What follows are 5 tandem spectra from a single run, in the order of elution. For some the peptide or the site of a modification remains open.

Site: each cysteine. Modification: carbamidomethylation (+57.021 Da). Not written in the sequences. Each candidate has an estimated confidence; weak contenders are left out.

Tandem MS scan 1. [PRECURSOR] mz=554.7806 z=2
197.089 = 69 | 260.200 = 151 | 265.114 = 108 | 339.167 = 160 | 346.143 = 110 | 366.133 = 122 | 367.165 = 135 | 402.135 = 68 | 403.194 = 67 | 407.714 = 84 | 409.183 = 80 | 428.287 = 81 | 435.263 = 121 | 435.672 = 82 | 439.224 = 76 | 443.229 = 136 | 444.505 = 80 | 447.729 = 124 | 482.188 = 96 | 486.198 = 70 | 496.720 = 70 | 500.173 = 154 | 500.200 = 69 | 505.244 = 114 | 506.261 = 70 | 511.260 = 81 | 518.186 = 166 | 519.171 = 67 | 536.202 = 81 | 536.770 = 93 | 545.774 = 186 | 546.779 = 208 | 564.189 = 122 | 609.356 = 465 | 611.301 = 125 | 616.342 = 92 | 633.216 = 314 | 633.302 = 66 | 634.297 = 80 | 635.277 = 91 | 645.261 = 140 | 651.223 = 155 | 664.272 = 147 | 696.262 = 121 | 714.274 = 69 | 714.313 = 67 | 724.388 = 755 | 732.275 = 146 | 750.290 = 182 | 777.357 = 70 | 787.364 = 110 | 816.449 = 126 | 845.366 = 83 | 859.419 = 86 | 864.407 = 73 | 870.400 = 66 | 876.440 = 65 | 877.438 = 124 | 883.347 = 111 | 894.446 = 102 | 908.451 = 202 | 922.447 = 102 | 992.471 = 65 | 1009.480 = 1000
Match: VDS(-18.01)TDYSVLK (0.45); or VDST(-18.01)DYSVLK (0.40)
The peaks do not settle the modification site.
Fragment assignments (best match): y2 = 260.200 | y5 = 609.356 | y6 = 724.388 | y8 = 894.446 | y8^2+ = 447.729 | y9 = 1009.480 | y9^2+ = 505.244 | b5 = 500.200 | b7 = 750.290 | y4-H2O = 428.287 | y8-H2O = 876.440 | y8-NH3 = 877.438 | y8-NH3^2+ = 439.224 | y9-NH3 = 992.471 | b2-H2O = 197.089 | b4-H2O = 367.165 | b5-H2O = 482.188 | b6-H2O = 645.261 | b7-H2O = 732.275 | precursor-H2O^2+ = 545.774

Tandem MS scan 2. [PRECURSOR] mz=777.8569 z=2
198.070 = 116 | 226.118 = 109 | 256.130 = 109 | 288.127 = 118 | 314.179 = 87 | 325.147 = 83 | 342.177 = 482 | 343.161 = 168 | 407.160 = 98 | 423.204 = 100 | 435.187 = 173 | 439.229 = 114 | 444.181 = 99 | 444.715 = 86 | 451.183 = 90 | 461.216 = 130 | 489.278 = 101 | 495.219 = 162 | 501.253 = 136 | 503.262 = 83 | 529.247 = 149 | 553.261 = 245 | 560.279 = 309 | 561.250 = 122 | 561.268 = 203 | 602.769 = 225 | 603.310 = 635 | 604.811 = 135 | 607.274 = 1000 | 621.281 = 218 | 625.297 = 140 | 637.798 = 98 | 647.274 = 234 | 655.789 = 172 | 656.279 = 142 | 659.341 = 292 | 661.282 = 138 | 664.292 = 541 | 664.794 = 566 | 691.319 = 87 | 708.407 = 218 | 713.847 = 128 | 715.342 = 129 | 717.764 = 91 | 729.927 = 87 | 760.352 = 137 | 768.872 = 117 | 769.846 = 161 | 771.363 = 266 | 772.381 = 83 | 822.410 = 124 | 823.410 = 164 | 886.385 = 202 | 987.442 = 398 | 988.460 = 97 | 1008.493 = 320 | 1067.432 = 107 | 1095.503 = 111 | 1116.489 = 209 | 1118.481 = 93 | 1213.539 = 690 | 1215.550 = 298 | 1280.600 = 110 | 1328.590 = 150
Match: AGVNPETDFATW(+3.99)DK (0.85)
Fragment assignments: y4 = 553.261 | y6 = 771.363 | y7 = 886.385 | y8 = 987.442 | y9 = 1116.489 | y10 = 1213.539 | y10^2+ = 607.274 | y11^2+ = 664.292 | b4 = 342.177 | b5 = 439.229 | y3-NH3 = 435.187 | y11-NH3^2+ = 655.789 | b4-NH3 = 325.147 | a4 = 314.179 | int. PETDFA = 661.282 | y11^2+ M+1 = 664.794

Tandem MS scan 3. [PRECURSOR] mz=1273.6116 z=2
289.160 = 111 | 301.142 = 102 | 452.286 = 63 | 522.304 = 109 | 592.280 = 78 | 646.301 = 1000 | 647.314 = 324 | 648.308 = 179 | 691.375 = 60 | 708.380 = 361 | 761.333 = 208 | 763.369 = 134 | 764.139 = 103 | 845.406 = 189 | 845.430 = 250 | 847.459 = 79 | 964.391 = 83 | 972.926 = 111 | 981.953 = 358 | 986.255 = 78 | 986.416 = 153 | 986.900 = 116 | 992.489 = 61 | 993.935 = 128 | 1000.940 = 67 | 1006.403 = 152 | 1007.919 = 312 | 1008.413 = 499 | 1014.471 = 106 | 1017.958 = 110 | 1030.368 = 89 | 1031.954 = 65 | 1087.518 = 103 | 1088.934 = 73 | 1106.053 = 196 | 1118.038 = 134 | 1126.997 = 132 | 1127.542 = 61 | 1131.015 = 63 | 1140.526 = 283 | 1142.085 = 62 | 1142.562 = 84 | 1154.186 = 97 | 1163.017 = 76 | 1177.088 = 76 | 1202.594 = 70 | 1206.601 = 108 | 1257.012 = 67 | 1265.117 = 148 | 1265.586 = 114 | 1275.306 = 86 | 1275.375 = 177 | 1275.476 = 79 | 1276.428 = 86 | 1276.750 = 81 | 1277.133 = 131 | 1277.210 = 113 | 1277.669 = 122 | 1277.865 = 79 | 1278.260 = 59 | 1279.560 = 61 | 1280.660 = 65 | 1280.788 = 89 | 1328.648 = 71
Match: no reliable match

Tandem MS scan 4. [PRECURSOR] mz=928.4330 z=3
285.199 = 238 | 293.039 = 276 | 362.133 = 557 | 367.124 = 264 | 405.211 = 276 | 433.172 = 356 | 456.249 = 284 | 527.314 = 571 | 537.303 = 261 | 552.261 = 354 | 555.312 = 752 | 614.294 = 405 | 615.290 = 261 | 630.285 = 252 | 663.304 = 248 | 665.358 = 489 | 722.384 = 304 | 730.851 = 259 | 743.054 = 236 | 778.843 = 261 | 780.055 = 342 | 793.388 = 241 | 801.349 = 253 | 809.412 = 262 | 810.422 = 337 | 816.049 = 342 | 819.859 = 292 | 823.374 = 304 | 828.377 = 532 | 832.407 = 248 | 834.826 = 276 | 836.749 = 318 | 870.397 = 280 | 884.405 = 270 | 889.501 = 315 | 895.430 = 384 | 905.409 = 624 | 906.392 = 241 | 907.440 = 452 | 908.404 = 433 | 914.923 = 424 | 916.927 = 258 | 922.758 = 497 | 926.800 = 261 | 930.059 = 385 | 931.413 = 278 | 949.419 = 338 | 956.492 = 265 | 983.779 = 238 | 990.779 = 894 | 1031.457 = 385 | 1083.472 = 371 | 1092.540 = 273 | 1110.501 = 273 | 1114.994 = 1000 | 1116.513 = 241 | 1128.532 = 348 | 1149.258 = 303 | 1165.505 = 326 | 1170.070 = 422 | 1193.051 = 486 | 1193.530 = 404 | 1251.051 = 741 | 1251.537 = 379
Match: GLLDGVGM(+15.99)QSHINADMN(+0.98)GFSGIQNYK (0.45); or GLLDGVGMQSHINADM(+15.99)N(+0.98)GFSGIQNYK (0.40)
The peaks do not settle the modification site.
Fragment assignments (best match): y5 = 665.358 | y6 = 722.384 | y7 = 809.412 | y7^2+ = 405.211 | y8 = 956.492 | y10 = 1128.532 | y11^2+ = 630.285 | y16^2+ = 905.409 | y20^2+ = 1114.994 | y22^2+ = 1193.051 | b5 = 456.249 | b6 = 555.312 | b16^2+ = 828.377 | b20^2+ = 1031.457 | b22^2+ = 1116.513 | y10-H2O = 1110.501 | b6-H2O = 537.303 | b9-NH3 = 870.397 | b16-NH3^2+ = 819.859 | precursor-NH3^3+ = 922.758

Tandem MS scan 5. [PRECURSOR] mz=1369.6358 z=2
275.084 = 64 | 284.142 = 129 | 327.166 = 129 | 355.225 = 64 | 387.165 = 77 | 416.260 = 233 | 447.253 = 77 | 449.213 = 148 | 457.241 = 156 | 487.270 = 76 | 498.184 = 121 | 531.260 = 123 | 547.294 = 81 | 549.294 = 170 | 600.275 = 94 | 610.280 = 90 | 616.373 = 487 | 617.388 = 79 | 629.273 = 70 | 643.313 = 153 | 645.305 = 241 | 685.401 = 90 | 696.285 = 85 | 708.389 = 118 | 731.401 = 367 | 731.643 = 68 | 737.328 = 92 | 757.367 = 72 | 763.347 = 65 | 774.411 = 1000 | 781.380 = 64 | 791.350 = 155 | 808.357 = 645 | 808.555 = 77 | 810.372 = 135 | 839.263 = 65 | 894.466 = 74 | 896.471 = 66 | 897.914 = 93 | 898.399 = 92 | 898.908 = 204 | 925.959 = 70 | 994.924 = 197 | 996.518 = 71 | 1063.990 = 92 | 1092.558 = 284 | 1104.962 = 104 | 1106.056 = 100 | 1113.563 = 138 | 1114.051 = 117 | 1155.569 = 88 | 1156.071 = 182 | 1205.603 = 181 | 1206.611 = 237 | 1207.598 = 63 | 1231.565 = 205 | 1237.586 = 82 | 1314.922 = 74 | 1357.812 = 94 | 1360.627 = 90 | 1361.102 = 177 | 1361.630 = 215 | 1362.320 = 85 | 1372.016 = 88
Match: IGTCVNYPFYNNSDPTYN(+0.98)SILQR with an M+1 precursor (0.85)
Fragment assignments: y3 = 416.260 | y5 = 616.373 | y6 = 731.401 | y7 = 894.466 | y9 = 1092.558 | y10 = 1207.598 | b5 = 531.260 | b6 = 645.305 | b7 = 808.357 | b7-NH3 = 791.350 | precursor-NH3^2+ = 1360.627

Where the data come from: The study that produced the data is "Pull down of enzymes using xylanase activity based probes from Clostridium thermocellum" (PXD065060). Source species: Acetivibrio thermocellus DSM 2360. Sample details: strain: DSM 2360; material: secretome; medium: MTC medium with cellobiose. Proteins were proteolysed with trypsin. Instrument for these spectra: timsTOF HT.